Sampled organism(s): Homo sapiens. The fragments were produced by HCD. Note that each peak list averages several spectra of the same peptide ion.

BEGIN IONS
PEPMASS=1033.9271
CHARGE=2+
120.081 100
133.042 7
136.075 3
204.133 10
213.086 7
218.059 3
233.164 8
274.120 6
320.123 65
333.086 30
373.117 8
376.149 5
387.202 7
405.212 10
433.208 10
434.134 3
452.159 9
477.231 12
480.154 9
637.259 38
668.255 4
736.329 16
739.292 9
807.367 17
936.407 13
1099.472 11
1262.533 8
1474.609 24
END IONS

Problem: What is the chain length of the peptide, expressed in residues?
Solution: Residue count: 18.

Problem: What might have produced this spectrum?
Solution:
  GDFIC[Carbamidomethyl]PDYYEAVC[Carbamidomethyl]GTDGK - near certain

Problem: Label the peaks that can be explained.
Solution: 204.133 [y2] | 477.231 [y5] | 637.259 [y6] | 736.329 [y7] | 807.367 [y8] | 936.407 [y9] | 1099.472 [y10] | 1262.533 [y11] | 1474.609 [y13] | 320.123 [b3] | 433.208 [b4] | 405.212 [a4] | 213.086 [PD internal] | 218.059 [C[Carbamidomethyl]G internal] | 274.120 [IC[Carbamidomethyl] internal] | 373.117 [C[Carbamidomethyl]PD internal] | 376.149 [PDY internal] | 434.134 [C[Carbamidomethyl]GTD internal] | 668.255 [PDYYE internal] | 739.292 [PDYYEA internal] | 120.081 [immonium F] | 133.042 [immonium C(cam)] | 136.075 [immonium Y]

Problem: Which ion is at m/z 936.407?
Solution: The signal at m/z 936.407 corresponds to y9, namely the last 9 residues (EAVCGTDGK), charge 1+.

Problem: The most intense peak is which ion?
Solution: Assignment for m/z 120.081: immonium F, i.e. the immonium ion of phenylalanine.

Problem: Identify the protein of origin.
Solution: Serine protease inhibitor Kazal-type 5 (SPINK5, Q9NQ38), residues 107 to 124.

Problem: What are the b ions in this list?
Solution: b3 and b4.